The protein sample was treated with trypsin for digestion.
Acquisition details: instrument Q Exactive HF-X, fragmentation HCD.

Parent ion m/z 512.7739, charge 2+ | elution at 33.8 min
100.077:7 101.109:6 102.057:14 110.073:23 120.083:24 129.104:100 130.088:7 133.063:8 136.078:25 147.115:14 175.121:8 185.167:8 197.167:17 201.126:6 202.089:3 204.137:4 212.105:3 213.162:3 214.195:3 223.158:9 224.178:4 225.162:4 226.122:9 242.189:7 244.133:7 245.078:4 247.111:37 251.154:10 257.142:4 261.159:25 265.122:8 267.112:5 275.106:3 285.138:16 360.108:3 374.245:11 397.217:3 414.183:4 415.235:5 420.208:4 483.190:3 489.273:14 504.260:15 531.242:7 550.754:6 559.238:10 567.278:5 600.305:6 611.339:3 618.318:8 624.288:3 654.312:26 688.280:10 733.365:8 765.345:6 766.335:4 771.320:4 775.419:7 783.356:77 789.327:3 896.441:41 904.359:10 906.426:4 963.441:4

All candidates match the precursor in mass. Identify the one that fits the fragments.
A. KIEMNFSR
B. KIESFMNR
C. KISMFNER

KIESFMNR, labeled B.

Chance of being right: 99%
Fragment ions: a1 at 101.109, E immonium at 102.057, F immonium at 120.083, y1 at 175.121, a2 at 214.195, b2-H2O at 224.178, b2-NH3 at 225.162, b2 at 242.189, y3 at 420.208, precursor-NH3 2+ at 504.260, y4 at 567.278, y5 at 654.312, y6-H2O at 765.345, y6-NH3 at 766.335, y6 at 783.356, y7 at 896.441